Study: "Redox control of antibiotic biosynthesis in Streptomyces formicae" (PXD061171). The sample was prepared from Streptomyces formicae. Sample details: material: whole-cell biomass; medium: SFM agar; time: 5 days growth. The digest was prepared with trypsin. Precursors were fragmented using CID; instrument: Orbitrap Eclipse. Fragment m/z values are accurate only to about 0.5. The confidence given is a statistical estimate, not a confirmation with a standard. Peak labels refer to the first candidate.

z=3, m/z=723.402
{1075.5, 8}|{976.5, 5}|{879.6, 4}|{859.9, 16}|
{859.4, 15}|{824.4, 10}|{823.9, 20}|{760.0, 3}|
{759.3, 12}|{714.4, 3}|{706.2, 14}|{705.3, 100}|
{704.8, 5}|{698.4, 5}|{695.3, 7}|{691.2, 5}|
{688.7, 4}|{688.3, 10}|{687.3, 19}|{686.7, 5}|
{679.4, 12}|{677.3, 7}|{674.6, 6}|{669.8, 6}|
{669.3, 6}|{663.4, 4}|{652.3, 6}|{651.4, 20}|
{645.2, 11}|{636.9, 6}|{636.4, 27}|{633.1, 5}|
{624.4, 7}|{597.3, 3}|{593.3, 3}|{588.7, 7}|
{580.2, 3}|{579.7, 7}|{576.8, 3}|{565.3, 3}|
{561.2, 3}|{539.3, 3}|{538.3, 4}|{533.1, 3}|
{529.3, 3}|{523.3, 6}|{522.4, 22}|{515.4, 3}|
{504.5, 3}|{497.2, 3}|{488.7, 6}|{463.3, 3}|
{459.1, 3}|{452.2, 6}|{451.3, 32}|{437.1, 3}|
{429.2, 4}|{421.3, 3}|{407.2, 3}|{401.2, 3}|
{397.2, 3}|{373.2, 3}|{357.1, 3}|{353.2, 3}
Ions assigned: y1 at 451.3, y2 at 522.4, y3 at 651.4, y5 at 879.6, b4 at 691.2, b7 at 976.5, b8 at 1075.5, b10(2+) at 645.2, b12(2+) at 759.3, b13(2+) at 823.9, b14(2+) at 859.9, b2-18 at 429.2, b10-18(2+) at 636.4, y1 iso1 at 452.2, y2 iso1 at 523.3, y3 iso1 at 652.3
Best match: [TMTpro]-AAEDADVVTIDLEAK[TMTpro] (very high, 99%)
Modified residues: a TMTpro tag on the N-terminus and a TMTpro tag on K15; Calculated mass: 2167.1869 Da; Intensity explained: 37%; Bond coverage: 7 of 14; Source protein: Trigger factor (tig, A0A291Q7S0); Residues the ladder does not order: A1-D4, A5-V7, T9-I10, D11-L12